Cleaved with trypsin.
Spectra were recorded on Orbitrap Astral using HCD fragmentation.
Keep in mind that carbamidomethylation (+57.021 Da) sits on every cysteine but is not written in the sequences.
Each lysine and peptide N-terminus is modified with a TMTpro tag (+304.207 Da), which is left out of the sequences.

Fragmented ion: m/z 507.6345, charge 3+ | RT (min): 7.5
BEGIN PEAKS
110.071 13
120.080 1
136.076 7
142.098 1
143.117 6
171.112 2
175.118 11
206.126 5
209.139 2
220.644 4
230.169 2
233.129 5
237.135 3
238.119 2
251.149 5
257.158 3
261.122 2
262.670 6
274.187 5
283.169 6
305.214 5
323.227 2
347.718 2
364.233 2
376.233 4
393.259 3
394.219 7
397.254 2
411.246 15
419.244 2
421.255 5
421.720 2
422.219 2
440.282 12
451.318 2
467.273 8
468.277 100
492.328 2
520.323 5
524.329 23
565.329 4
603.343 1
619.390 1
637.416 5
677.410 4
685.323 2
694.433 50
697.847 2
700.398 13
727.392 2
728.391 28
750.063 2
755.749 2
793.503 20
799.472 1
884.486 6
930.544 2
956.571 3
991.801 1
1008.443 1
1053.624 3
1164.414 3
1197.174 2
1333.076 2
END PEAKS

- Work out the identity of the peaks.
  110.071 H immonium, 136.076 Y immonium, 143.117 internal GI-CO, 171.112 internal GI, 175.118 y1, 206.126 y3++, 209.139 internal HV-CO, 233.129 internal PY-CO, 237.135 internal HV, 251.149 internal LH, 257.158 y2-NH3, 261.122 internal PY, 262.670 y4++, 274.187 y2, 305.214 cleaved tag, 347.718 y6++, 364.233 internal ILH, 394.219 y3-NH3, 397.254 y7++, 411.246 y3, 421.255 internal GILH, 440.282 a1, 468.277 b1, 524.329 y4, 565.329 b2, 637.416 y5, 677.410 y6-NH3, 694.433 y6, 700.398 a3, 728.391 b3, 793.503 y7, 884.486 b5, 956.571 y8, 1053.624 y9

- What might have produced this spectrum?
  YPYVGILHVR [99%]

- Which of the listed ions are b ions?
  b1, b2, b3 and b5.

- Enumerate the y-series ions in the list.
  y1, y2, y3, y4, y5, y6, y7, y8 and y9.

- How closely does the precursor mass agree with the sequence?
  Calculated m/z: 507.6351; error: -1.2 ppm.

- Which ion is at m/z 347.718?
  The peak at m/z 347.718 comes from y6++, that is, the last 6 residues (GILHVR), charge 2+.